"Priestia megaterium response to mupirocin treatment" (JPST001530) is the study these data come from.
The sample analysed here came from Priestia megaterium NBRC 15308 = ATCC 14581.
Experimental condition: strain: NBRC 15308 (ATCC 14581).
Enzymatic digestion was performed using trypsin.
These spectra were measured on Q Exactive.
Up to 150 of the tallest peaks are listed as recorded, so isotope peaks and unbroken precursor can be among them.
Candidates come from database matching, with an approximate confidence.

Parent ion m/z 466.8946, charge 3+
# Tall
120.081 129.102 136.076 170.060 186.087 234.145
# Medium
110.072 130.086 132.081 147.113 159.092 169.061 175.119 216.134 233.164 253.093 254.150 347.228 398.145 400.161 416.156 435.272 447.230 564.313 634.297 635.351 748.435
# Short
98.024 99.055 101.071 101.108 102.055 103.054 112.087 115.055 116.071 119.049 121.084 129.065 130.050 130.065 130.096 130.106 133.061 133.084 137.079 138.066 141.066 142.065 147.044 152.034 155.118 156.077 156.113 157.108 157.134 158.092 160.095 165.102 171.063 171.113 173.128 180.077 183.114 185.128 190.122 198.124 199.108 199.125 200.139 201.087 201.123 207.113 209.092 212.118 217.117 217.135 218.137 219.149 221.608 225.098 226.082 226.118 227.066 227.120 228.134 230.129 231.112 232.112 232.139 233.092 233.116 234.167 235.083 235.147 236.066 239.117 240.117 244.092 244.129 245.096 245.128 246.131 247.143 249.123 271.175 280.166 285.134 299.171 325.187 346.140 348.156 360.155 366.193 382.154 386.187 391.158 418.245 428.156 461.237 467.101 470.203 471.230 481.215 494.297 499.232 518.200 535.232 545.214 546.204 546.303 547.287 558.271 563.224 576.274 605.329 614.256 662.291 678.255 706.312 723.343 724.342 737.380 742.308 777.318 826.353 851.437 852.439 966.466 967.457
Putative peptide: YDHFVDQFISK (confident, 99%)
PTMs: none | Explained intensity: 44% | Backbone bonds with an ion: 8 of 10 | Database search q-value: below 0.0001 | Measured neutral mass: 1397.662 Da | Order taken from the database: Y1-H3
Labelled peaks: 101.071 (imm Q); 101.108 (imm K); 110.072 (imm H); 120.081 (imm F); 121.084 (imm F+i); 129.102 (y1-H2O); 130.086 (y1-NH3); 136.076 (imm Y); 137.079 (imm Y+i); 147.113 (y1); 216.134 (y2-H2O); 217.117 (y2-NH3); 234.145 (y2); 235.147 (y2+i); 347.228 (y3); 391.158 (internal-DQF); 398.145 (b3-H2O); 400.161 (internal-DHF); 416.156 (b3); 494.297 (y4); 499.232 (internal-DHFV); 535.232 (a4); 545.214 (b4-H2O); 563.224 (b4); 605.329 (y5-NH3); 634.297 (a5); 662.291 (b5); 737.380 (y6); 777.318 (b6)
Probably co-isolated: ANLAEFIR, 2+, precursor 467.26. Ions: 175.119 (y1); 186.087 (b2); 299.171 (b3); 435.272 (y3); 564.313 (y4); 635.351 (y5); 748.435 (y6)